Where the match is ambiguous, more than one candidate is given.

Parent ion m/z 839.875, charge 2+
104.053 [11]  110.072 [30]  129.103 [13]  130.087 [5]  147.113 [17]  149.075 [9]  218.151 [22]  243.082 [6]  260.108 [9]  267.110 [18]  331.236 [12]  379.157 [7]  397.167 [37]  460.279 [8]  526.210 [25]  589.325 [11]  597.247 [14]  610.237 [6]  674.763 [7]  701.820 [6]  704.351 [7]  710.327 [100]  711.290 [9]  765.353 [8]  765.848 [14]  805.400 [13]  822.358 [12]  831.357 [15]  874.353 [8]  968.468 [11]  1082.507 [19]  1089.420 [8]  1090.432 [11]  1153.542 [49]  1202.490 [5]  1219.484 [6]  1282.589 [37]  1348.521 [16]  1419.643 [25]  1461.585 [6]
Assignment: MQHEANYTDEELAK
Assignment confidence: confident
PTMs: none
Formula: C70H107N19O27S
Bond coverage: 12 of 13
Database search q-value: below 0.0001
Organism: Acididesulfobacillus acetoxydans
Neutral mass: 1677.735 Da
Annotated peaks:
104.053 [11](M immonium)  110.072 [30](H immonium)  129.103 [13](y1-H2O)  130.087 [5](y1-NH3)  147.113 [17](y1)  149.075 [9](?)  218.151 [22](y2)  243.082 [6](b2-NH3)  260.108 [9](b2)  267.110 [18](HE internal)  331.236 [12](y3)  379.157 [7](b3-H2O)  397.167 [37](b3)  460.279 [8](y4)  526.210 [25](b4)  589.325 [11](y5)  597.247 [14](b5)  610.237 [6](b10(2+))  674.763 [7](b11(2+))  701.820 [6](y12-NH3(2+))  704.351 [7](y6)  710.327 [100](y12(2+))  711.290 [9](b6)  765.353 [8](y13-H2O(2+))  765.848 [14](y13-NH3(2+))  805.400 [13](y7)  822.358 [12](?)  831.357 [15](precursor-NH3(2+))  874.353 [8](b7)  968.468 [11](y8)  1082.507 [19](y9)  1089.420 [8](?)  1090.432 [11](b9)  1153.542 [49](y10)  1202.490 [5](?)  1219.484 [6](b10)  1282.589 [37](y11)  1348.521 [16](b11)  1419.643 [25](y12)  1461.585 [6](?)

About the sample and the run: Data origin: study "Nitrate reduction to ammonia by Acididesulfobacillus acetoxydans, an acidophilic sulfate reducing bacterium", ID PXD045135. This one is from Acididesulfobacillus acetoxydans. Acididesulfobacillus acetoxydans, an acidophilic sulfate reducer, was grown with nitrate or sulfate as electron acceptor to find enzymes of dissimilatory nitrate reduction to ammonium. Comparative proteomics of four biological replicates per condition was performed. The sample: strain: DSM 29876; material: cells; medium: anoxic basal medium with glycerol and yeast extract; time: mid-exponential phase; treatment: nitrate as electron acceptor (20 mM nitrate). Digest: trypsin. For these measurements the instrument was Orbitrap Exploris 480 and fragmentation was done by HCD.